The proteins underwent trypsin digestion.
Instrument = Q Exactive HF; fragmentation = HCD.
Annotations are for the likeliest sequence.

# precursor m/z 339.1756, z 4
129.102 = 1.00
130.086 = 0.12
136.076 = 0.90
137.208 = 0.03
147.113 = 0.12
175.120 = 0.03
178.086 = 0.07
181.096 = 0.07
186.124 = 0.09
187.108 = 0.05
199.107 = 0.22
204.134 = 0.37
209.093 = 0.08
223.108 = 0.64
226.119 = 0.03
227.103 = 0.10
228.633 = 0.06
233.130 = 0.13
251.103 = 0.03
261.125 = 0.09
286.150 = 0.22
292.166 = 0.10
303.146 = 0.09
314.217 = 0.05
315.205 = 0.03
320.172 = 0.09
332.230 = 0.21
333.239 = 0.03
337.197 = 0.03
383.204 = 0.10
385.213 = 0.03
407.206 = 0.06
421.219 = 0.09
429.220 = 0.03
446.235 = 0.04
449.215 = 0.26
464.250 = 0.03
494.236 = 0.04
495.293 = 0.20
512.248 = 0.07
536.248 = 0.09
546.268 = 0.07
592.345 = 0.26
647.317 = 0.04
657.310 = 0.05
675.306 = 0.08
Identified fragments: 147.113 y1 +K, 204.134 y2 +G, 332.230 y3 +K, 495.293 y4 +Y, 592.345 y5 +P, 251.103 b2 +SY, 407.206 b3 +R, 536.248 b4 +E, 129.102 y1-H2O, 130.086 y1-NH3, 186.124 y2-H2O, 187.108 y2-NH3, 314.217 y3-H2O, 315.205 y3-NH3, 223.108 a2, 199.107 int EP-CO, 209.093 int EP-H2O, 227.103 int EP, 233.130 int PY-CO, 261.125 int PY, 286.150 int RE, 292.166 int YK, 320.172 int YR, 383.204 int REP, 449.215 int YRE, 512.248 int REPE, 546.268 int YREP, 136.076 Imm-Y
Leading candidate: SYREPEPYKGK, almost certain, 99%
Mods: none | Precursor mass error: +0.6 ppm | Intensity explained: 87% | Bonds covered: 8 of 10 | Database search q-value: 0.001 | Neutral mass: 1352.673 Da | Order not fixed by the main ion series: S1-Y2, P5-E6